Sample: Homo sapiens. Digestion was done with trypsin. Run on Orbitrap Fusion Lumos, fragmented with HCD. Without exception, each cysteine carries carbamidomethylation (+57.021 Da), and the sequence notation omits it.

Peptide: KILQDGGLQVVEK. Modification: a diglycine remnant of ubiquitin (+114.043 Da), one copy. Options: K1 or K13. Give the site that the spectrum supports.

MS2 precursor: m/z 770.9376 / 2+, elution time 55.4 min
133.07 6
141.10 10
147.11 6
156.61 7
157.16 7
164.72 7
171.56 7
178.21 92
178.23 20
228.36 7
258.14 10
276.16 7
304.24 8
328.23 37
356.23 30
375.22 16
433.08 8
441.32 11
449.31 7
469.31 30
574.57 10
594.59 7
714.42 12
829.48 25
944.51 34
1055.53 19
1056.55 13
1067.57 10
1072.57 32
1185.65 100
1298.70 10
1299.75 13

The peptide is K[GG]ILQDGGLQVVEK, with the modification on K1. K1, not K13, is consistent with y9 at 944.51, y10 at 1072.57 and y11 at 1185.65.

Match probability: 0.99
Identified fragments: 147.11 [y1]; 258.14 [y2-H2O]; 276.16 [y2]; 328.23 [a2]; 356.23 [b2]; 375.22 [y3]; 441.32 [a3]; 469.31 [b3]; 829.48 [y8]; 944.51 [y9]; 1055.53 [y10-NH3]; 1067.57 [b9]; 1072.57 [y10]; 1185.65 [y11]